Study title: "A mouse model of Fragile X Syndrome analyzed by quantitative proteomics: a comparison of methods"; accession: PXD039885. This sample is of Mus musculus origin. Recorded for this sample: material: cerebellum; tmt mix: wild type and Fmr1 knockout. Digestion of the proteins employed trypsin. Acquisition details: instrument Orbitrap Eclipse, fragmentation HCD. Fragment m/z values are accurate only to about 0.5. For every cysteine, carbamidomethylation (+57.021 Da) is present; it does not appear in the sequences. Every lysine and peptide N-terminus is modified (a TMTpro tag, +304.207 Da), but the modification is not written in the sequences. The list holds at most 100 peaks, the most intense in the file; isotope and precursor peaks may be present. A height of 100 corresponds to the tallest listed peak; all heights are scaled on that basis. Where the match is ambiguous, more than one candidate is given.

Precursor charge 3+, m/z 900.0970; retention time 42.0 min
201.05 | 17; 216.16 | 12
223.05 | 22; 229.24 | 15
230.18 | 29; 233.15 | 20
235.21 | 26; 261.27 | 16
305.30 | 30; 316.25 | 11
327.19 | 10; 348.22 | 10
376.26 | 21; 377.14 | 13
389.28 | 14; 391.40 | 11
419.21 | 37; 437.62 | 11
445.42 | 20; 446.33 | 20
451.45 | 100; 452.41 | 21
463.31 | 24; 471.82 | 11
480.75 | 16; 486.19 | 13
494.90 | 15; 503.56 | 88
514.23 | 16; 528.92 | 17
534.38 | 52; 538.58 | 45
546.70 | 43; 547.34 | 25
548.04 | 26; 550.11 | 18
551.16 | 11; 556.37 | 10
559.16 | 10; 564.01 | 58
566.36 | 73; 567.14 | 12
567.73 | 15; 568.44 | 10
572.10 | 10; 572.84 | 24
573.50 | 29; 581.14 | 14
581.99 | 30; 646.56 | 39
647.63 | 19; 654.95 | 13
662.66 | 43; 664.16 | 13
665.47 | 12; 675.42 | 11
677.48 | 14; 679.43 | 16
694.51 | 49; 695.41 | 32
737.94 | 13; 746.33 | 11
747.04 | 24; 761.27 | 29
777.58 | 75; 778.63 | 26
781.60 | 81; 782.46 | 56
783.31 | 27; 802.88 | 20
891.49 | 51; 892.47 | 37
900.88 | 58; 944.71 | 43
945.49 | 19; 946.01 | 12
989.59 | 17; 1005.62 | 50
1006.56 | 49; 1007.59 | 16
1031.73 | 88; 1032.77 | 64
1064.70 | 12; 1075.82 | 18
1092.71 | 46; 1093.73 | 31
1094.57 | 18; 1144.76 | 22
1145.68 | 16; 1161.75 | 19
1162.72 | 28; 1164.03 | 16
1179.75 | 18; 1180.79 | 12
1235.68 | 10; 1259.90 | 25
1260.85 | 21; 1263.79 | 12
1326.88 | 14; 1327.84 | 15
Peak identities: 451.45 y1 | 1031.73 y6 | 781.60 y4 | 777.58 b4 | 566.36 y2 | 1032.77 y6+i | 534.38 b2 | 891.49 b5 | 1005.62 b6 | 694.51 y3 | 1092.71 b7 | 944.71 y5 | 662.66 b3 | 419.21 b1 | 892.47 b5+i | 1093.73 b7+i | 778.63 b4+i | 1259.90 y8 | 1144.76 y7 | 452.41 y1+i | 1260.85 y8+i | 1161.75 b8-H2O | 1179.75 b8 | 1145.68 y7+i | 1327.84 b9+i | 1326.88 b9 | 677.48 y3-NH3 | 664.16 b9(2+) | 1180.79 b8+i | 391.40 a1 or y4(2+)
Proposed peptide: NDQDNNSSM(ox)IDISYSQDK, probability 0.99
Calculated monoisotopic mass: 2697.2685 Da; Mass error: +0.2 ppm; Explained intensity: 43%; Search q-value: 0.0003; Order not shown by the fragments: none